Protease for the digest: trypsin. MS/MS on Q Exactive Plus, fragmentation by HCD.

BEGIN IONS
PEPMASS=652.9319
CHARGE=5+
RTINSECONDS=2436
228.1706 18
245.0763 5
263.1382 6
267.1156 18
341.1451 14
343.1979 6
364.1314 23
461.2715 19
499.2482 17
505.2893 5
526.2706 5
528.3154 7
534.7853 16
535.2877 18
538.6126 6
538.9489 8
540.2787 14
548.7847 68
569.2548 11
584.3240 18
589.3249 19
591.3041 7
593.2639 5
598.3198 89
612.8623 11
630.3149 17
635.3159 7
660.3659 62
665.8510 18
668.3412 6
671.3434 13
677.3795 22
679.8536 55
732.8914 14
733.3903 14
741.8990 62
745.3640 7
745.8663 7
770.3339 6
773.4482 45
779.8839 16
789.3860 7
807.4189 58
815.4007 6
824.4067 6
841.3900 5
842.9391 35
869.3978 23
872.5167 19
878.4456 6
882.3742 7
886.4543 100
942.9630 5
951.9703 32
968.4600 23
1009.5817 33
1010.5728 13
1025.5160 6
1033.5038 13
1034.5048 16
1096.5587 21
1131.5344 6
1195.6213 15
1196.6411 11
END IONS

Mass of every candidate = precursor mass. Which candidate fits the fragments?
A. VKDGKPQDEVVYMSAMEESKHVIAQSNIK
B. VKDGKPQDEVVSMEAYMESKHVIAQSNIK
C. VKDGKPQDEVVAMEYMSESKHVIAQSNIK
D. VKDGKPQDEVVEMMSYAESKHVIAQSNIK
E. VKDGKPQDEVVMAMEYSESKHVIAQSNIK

Final answer: A, VKDGKPQDEVVYMSAMEESKHVIAQSNIK.

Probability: 99%
Peak identities: b2 228.1706 | internal-DE 245.0763 | internal-VY 263.1382 | internal-PQD 341.1451 | b3 343.1979 | y4 461.2715 | b9++ 499.2482 | y9++ 505.2893 | b14+++ 526.2706 | b5 528.3154 | y14+++ 538.6126 | y14+++ isotope 538.9489 | b10-NH3++ 540.2787 | b10++ 548.7847 | internal-PQDEV 569.2548 | y5 589.3249 | y16+++ 591.3041 | b11++ 598.3198 | y11++ 612.8623 | y6 660.3659 | b12-NH3++ 671.3434 | y12++ 677.3795 | b12++ 679.8536 | y13-H2O++ 732.8914 | y13-NH3++ 733.3903 | y13++ 741.8990 | b13++ 745.3640 | b13++ isotope 745.8663 | y7 773.4482 | b14-H2O++ 779.8839 | y14++ 807.4189 | b15-H2O++ 815.4007 | b15++ 824.4067 | y15++ 842.9391 | y8 872.5167 | y16++ 886.4543 | y17-H2O++ 942.9630 | y17++ 951.9703 | y9 1009.5817 | y18++ 1033.5038 | b10 1096.5587 | b11 1195.6213